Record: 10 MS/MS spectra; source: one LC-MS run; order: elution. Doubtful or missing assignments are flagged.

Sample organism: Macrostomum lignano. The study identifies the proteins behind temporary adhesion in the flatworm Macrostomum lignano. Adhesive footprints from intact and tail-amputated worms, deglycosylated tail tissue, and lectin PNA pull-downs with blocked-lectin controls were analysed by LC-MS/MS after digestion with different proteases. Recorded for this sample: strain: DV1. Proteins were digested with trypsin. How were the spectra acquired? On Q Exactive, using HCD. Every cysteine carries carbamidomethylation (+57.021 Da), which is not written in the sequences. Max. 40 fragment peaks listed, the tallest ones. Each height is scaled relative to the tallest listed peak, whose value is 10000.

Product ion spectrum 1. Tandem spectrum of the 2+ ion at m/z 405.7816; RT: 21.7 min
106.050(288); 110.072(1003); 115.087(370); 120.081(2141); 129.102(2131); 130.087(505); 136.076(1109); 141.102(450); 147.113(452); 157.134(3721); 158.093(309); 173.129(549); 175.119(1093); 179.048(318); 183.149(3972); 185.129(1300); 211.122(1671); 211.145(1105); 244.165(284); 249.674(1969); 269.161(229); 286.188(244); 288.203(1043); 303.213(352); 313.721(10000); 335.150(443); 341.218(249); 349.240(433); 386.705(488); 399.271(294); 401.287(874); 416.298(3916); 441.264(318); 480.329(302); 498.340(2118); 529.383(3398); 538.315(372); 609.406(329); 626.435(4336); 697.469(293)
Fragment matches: 147.113 y1 | 303.213 y2 | 416.298 y3 | 529.383 y4 | 626.435 y5 | 313.721 y5++ | 697.469 y6 | 349.240 y6++ | 185.129 b2 | 129.102 y1-H2O | 130.087 y1-NH3 | 286.188 y2-NH3 | 399.271 y3-NH3 | 609.406 y5-NH3 | 157.134 a2 | 183.149 internal-PI-CO | 211.145 internal-PI | 480.329 internal-PIIR
Possible sequences:
#1 LAPIIRK - good, 95%
Precursor mass error: -0.1 ppm
Explained intensity: 68%
Measured neutral mass: 809.549 Da
Residues the ladder does not order: none

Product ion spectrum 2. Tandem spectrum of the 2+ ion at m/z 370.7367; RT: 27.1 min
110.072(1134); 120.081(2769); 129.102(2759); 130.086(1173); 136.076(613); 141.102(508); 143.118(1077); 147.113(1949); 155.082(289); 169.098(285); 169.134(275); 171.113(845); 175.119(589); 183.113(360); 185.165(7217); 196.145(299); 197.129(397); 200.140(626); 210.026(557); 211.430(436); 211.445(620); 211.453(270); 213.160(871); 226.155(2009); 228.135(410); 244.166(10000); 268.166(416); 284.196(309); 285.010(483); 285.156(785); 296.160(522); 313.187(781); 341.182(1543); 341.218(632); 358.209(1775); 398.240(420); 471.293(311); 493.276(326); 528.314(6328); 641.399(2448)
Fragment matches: 147.113 y1 | 244.166 y2 | 528.314 y5 | 641.399 y6 | 213.160 b2 | 341.218 b3 | 398.240 b4 | 129.102 y1-H2O | 130.086 y1-NH3 | 226.155 y2-H2O | 185.165 a2 | 169.134 internal-VP-CO | 197.129 internal-VP | 285.156 internal-QGV
Possible sequences:
#1 VLQGVPK - good, 90%
Precursor mass error: -0.5 ppm
Explained intensity: 67%
Measured neutral mass: 739.459 Da
Residues the ladder does not order: none

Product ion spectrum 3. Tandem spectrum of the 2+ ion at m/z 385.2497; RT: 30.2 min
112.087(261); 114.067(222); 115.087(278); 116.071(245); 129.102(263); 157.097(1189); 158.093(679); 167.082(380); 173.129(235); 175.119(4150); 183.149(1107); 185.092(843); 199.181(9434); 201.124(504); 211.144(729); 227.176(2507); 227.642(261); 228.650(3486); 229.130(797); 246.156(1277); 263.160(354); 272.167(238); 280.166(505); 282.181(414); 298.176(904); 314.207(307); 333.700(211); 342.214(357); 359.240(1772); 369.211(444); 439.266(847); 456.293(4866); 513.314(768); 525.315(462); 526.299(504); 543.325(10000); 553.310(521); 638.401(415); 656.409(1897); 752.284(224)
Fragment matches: 175.119 y1 | 456.293 y4 | 228.650 y4++ | 543.325 y5 | 656.409 y6 | 227.176 b2 | 314.207 b3 | 158.093 y1-NH3 | 439.266 y4-NH3 | 525.315 y5-H2O | 526.299 y5-NH3 | 263.160 y5-H2O++ | 638.401 y6-H2O | 199.181 a2 | 173.129 internal-LS-CO | 201.124 internal-LS | 282.181 internal-IAP | 369.211 internal-SIAP | 112.087 imm R-NH3
Possible sequences:
#1 ILSIAPR - speculative, 35%
#2 LLSLAPR - speculative, 35%
#3 ILSIPAR - speculative, 10%
Measured neutral mass: 768.485 Da

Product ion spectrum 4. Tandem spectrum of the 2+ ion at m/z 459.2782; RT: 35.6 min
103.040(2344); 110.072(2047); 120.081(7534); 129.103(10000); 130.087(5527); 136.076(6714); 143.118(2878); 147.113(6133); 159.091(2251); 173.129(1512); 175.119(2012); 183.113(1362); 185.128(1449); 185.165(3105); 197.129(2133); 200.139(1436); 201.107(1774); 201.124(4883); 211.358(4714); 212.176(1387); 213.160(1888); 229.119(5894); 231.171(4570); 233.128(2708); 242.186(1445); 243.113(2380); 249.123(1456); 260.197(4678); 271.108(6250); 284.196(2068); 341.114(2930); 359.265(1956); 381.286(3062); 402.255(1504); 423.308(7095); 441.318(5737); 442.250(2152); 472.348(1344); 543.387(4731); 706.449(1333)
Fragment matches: no assignments
Possible sequences: unidentified
Measured neutral mass: 916.542 Da

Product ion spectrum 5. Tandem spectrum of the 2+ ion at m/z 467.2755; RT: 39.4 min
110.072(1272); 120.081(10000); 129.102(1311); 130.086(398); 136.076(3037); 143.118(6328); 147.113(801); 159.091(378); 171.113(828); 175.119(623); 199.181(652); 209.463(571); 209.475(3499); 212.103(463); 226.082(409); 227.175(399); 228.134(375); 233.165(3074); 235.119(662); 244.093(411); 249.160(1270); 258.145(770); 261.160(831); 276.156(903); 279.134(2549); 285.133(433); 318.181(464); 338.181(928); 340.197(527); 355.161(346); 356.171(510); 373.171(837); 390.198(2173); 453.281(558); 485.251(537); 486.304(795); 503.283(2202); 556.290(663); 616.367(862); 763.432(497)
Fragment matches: 147.113 y1 | 276.156 y2 | 390.198 y3 | 503.283 y4 | 616.367 y5 | 763.432 y6 | 171.113 b2 | 318.181 b3 | 129.102 y1-H2O | 130.086 y1-NH3 | 258.145 y2-H2O | 373.171 y3-NH3 | 143.118 a2 | 199.181 internal-II-CO | 226.082 internal-NE-H2O | 227.175 internal-II | 228.134 internal-IN | 233.165 internal-LF-CO | 244.093 internal-NE | 261.160 internal-LF | 120.081 imm F
Possible sequences:
#1 GLFIINEK - good, 95%
Precursor mass error: +3.6 ppm
Explained intensity: 64%
Measured neutral mass: 932.536 Da
Residues the ladder does not order: G1-L2

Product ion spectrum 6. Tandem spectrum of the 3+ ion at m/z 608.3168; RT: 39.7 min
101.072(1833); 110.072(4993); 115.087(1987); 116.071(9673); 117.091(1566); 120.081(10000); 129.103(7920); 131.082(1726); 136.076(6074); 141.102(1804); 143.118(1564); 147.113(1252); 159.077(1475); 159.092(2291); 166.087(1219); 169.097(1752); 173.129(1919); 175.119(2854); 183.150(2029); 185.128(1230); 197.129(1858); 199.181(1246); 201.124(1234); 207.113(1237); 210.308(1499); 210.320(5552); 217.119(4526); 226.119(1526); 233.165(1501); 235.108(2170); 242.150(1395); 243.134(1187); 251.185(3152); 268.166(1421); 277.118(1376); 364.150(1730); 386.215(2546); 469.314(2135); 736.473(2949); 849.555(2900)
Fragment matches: no assignments
Possible sequences: no reliable match
Measured neutral mass: 1821.929 Da

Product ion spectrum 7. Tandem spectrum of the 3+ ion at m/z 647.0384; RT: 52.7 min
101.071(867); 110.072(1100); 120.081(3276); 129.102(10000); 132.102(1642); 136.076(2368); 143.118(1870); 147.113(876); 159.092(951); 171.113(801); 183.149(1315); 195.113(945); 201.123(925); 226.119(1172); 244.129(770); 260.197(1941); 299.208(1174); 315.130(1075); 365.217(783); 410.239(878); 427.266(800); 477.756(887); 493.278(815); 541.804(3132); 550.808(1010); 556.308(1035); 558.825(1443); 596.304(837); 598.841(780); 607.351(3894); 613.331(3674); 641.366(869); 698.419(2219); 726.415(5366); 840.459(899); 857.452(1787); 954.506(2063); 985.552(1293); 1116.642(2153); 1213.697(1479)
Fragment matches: 550.808 y9++ | 1213.697 y10 | 607.351 y10++ | 541.804 y9-H2O++ | 598.841 y10-NH3++ | 840.459 y14-NH3++ | 641.366 p-NH3+++ | 101.071 imm Q
Possible sequences:
#1 LEELQLLLKDCLAKPR - tentative, 50%
Measured neutral mass: 1938.093 Da

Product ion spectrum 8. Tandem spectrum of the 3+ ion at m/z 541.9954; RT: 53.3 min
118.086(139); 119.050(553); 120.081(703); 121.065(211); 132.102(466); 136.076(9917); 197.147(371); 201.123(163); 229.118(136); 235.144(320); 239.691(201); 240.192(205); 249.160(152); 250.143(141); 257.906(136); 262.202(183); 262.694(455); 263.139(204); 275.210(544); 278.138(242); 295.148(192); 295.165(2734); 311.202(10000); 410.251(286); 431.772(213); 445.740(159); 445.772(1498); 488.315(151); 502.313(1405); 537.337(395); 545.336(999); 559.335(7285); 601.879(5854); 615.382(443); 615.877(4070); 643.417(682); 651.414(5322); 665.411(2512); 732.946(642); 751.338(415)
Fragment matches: no assignments
Possible sequences: no peptide assigned
Measured neutral mass: 1622.964 Da

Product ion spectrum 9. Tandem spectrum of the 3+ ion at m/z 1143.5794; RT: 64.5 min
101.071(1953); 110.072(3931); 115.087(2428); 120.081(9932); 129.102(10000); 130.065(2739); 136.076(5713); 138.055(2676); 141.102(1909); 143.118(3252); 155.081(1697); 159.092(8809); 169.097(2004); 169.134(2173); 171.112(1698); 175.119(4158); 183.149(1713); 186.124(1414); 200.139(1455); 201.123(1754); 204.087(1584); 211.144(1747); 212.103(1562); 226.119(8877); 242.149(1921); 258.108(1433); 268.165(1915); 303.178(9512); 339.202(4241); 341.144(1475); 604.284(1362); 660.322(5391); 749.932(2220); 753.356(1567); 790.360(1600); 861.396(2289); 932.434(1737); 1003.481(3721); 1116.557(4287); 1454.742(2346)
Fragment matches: 175.119 y1 | 303.178 y2 | 604.284 y4 | 790.360 y5 | 861.396 y6 | 932.434 y7 | 1003.481 y8 | 1116.557 y9 | 1454.742 y12 | 171.112 b2 | 268.165 b3 | 143.118 a2 | 258.108 internal-AAD | 339.202 internal-PQI | 341.144 internal-DPQ | 101.071 imm Q | 110.072 imm H | 159.092 imm W
Possible sequences:
#1 AVPGLQGHVGQSTAADWLADPQILAAAWWDQR - good, 90%
Precursor mass error: +3.0 ppm
Explained intensity: 45%
Measured neutral mass: 3427.716 Da
Residues the ladder does not order: A1-V2, G4-D20, P21-I23, W29-D30

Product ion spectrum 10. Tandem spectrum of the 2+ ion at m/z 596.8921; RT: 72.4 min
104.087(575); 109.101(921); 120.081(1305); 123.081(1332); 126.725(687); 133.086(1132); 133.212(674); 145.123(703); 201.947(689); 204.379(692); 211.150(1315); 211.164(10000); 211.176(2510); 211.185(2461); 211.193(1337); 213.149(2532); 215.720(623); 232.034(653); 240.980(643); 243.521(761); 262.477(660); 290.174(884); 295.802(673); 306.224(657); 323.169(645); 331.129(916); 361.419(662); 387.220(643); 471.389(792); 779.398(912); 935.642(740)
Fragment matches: no assignments
Possible sequences: no confident match
Measured neutral mass: 1191.770 Da